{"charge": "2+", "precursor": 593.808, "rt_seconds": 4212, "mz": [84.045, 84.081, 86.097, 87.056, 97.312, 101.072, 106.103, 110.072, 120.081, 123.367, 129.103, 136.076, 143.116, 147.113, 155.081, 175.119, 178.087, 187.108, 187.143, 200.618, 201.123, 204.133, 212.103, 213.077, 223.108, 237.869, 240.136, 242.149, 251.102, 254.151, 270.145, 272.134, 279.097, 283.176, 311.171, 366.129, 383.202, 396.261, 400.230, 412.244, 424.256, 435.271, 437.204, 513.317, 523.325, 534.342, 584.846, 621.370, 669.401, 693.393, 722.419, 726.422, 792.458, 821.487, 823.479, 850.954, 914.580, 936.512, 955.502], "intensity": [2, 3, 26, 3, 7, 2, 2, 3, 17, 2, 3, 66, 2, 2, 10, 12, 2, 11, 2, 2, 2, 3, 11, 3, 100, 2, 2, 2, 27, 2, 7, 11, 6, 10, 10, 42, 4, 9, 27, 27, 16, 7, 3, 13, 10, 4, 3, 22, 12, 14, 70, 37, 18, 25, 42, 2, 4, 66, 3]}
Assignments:
175.119	y1
435.271	y3
534.342	y4
621.370	y5
722.419	y6
821.487	y7
936.512	y8
251.102	b2
366.129	b3
223.108	a2
187.108	int(SV)
201.123	int(VT)
279.097	int(YN(+0.98))
86.097	immonium L/I
120.081	immonium F
136.076	immonium Y
Top hit: SYN(+0.98)VTSVLFR
Probability correct: 0.99
Other possibilities: nothing close
Protein's organism: Homo sapiens
Residues whose order the peaks leave open: S1-Y2, L8-F9

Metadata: Source organism: Homo sapiens. The proteins underwent trypsin digestion. Frag. method: HCD.